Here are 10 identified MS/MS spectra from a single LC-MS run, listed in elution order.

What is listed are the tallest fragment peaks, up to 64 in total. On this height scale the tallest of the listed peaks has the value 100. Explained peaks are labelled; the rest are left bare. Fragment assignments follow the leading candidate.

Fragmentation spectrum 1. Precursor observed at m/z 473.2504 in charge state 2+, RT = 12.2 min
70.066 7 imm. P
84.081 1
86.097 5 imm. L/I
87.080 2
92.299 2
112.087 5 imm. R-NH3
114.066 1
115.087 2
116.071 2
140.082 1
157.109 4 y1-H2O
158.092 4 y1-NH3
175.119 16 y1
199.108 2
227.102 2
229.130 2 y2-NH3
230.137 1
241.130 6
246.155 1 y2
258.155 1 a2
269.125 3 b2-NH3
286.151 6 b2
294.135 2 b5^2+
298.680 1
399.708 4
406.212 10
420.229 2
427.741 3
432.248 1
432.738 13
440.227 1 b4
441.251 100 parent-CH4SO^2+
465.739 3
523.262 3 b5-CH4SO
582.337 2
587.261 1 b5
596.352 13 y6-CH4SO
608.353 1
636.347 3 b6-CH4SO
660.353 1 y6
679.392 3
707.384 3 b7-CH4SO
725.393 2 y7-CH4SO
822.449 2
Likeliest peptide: REPGM[Oxidation]LAR
Confidence: confident, 99%
Other candidates: none

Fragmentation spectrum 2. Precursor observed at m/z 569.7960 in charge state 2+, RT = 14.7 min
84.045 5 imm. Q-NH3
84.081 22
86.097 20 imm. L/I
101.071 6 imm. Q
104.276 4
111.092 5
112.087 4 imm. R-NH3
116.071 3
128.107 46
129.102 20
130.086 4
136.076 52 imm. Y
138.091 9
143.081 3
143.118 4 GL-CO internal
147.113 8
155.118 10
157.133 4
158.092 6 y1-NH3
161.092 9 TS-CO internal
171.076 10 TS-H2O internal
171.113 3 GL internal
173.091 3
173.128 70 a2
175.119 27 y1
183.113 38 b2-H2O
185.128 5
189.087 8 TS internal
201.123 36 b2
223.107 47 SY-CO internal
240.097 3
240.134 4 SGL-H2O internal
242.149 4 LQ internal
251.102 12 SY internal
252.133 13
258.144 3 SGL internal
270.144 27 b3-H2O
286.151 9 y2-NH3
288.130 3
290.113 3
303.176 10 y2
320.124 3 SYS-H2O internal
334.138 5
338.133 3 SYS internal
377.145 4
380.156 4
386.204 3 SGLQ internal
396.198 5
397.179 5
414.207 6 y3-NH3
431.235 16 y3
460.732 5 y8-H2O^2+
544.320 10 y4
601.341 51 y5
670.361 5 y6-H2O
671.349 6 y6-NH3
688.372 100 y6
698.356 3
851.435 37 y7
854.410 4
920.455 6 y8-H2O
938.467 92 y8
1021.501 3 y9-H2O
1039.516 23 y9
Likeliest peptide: VTSYSGLQQR
Confidence: confident, 99%
Other candidates: none

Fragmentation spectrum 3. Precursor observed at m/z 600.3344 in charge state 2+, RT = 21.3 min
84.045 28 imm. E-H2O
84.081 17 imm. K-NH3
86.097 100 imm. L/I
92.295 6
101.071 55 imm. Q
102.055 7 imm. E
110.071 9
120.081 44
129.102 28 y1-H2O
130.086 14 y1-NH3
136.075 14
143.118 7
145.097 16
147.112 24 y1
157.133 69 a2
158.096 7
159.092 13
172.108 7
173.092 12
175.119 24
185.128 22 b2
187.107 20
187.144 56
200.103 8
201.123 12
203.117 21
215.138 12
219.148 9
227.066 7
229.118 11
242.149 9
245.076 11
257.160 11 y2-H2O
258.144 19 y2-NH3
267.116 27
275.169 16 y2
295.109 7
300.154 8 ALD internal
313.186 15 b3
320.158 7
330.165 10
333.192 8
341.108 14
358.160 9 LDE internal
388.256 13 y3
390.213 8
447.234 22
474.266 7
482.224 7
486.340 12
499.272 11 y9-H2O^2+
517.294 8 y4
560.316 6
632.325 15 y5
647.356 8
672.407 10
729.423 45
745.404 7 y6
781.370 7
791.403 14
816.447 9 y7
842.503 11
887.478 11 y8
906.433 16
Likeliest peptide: AIQAALDELQK
Confidence: confident, 99%
Other candidates: none

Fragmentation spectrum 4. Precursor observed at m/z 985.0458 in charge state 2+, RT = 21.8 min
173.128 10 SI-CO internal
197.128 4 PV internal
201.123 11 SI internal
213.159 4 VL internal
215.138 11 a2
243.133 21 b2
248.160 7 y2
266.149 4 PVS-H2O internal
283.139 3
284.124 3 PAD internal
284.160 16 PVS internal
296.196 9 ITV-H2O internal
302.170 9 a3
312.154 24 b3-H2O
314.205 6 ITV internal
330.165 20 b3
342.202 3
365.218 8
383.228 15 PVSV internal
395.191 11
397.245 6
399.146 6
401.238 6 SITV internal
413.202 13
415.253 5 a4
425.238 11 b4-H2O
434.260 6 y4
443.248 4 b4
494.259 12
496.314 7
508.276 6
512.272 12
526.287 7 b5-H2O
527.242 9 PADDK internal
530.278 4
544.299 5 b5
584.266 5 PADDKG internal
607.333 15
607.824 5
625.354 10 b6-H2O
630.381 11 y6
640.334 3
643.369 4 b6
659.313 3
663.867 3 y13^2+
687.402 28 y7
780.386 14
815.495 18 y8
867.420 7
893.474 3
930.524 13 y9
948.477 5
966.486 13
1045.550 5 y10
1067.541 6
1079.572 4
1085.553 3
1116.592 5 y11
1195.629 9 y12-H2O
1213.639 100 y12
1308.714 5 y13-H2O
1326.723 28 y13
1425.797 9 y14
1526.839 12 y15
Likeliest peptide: LESITVLPADDKGPVSVTK
Confidence: confident, 99%
Other candidates: none

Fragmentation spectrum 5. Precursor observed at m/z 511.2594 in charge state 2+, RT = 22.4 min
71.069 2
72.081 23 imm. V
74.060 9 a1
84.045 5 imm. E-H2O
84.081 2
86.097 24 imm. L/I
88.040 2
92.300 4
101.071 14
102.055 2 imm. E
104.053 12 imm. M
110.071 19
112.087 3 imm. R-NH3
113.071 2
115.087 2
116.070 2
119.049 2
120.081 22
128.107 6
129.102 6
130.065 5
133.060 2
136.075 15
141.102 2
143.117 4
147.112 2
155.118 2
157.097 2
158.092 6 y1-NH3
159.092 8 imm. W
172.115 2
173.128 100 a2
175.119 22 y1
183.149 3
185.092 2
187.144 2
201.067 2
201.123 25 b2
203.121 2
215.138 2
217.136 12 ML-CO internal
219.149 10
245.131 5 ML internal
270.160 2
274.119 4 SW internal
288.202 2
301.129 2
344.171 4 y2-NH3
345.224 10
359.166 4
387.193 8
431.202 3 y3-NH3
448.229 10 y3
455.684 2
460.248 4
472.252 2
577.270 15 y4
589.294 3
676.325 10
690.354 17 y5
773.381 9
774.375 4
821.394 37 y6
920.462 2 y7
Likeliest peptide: TVMLESWR
Confidence: confident, 99%
Other candidates: none

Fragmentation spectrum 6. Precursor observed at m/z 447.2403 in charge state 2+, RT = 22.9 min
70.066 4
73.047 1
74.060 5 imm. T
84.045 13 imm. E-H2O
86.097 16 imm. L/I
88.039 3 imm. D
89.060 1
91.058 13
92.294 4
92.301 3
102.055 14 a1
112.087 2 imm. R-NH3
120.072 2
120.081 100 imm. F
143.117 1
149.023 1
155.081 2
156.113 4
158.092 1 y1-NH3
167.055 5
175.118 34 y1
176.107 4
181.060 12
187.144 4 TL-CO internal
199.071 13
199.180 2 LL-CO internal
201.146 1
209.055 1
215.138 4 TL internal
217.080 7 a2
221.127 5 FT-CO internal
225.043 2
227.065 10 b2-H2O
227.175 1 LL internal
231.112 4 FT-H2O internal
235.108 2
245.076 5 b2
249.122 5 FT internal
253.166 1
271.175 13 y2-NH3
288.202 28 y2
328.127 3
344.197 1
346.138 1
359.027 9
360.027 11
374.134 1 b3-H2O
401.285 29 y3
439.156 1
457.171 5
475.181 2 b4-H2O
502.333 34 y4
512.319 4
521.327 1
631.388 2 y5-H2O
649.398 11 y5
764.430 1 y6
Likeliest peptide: EDFTLLR
Confidence: confident, 99%
Other candidates: none

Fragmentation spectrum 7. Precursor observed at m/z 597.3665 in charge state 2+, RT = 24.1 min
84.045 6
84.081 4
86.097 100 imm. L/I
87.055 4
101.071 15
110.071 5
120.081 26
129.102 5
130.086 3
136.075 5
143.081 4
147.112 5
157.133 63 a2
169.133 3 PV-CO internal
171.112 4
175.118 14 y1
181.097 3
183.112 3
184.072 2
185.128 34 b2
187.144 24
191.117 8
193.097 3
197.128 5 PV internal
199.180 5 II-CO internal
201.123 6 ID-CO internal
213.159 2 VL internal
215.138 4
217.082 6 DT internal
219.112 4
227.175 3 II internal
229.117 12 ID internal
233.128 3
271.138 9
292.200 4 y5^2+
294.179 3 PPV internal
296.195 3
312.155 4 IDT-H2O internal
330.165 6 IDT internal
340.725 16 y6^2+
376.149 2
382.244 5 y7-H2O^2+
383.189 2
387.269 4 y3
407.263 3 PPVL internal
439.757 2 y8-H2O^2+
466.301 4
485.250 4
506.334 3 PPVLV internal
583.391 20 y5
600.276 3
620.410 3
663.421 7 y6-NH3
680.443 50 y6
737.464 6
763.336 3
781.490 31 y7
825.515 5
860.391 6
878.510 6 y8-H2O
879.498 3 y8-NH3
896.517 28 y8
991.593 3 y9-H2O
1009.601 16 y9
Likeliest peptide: AIIDTPPVLVR
Confidence: confident, 99%
Other candidates: none
Further peaks fit a co-eluting peptide: FANPYDFYR, charge 2, m/z 596.78; its peaks: b2 219.112, y3 485.250, y4 600.276, y5 763.336, y6 860.391

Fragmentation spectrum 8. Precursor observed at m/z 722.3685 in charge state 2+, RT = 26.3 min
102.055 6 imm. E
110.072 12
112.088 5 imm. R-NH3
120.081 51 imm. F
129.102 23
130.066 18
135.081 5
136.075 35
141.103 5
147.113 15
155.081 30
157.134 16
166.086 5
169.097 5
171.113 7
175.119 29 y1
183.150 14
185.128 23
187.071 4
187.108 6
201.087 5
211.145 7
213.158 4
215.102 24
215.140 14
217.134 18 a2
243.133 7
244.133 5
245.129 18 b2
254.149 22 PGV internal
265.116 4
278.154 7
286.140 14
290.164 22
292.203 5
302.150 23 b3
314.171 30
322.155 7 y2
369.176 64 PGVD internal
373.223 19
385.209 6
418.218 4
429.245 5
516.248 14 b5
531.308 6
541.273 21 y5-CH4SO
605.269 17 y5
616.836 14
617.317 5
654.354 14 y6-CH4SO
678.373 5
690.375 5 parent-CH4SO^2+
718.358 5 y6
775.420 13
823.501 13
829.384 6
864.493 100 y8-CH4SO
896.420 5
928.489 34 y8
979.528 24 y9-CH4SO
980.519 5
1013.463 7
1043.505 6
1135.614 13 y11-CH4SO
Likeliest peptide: FPGVDPLLGPEM[Oxidation]R
Confidence: confident, 99%
Other candidates: none

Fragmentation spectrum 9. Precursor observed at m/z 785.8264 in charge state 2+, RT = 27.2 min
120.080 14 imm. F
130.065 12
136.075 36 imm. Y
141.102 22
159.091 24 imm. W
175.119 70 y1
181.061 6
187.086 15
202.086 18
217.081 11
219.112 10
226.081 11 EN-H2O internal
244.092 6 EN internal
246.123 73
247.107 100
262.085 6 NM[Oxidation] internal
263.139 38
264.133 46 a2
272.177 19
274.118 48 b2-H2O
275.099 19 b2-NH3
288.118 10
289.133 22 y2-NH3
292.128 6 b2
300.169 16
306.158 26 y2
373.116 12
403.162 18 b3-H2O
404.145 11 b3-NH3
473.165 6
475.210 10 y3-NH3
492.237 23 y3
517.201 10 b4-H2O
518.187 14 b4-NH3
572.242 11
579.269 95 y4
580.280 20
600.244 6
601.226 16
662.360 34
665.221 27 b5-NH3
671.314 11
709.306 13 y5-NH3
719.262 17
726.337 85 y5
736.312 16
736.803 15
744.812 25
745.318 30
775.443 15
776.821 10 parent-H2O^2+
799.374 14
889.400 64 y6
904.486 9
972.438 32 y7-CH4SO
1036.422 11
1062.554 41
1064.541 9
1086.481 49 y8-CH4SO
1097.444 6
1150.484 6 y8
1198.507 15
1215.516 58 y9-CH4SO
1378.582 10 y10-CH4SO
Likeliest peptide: QYENM[Oxidation]YFSWMR
Confidence: confident, 99%
Other candidates: none

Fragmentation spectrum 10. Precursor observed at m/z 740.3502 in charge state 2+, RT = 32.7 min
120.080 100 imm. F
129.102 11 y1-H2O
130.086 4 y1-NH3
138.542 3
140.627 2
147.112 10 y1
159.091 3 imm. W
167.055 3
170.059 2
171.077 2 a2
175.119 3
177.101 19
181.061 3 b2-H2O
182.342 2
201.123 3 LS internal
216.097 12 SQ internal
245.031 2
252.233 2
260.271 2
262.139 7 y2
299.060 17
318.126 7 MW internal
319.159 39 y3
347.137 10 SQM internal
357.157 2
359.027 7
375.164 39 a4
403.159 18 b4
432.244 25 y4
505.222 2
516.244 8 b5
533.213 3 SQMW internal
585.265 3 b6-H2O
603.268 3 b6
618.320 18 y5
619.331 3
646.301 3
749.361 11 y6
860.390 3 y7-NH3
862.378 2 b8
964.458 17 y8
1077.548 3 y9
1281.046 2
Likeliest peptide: [Gln->pyro-Glu]-QSGFLSQMWIGDK
Confidence: confident, 99%
Other candidates: none

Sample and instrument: Three runs acquired in data-dependent mode are present. Digested with trypsin. Dissociation method: HCD.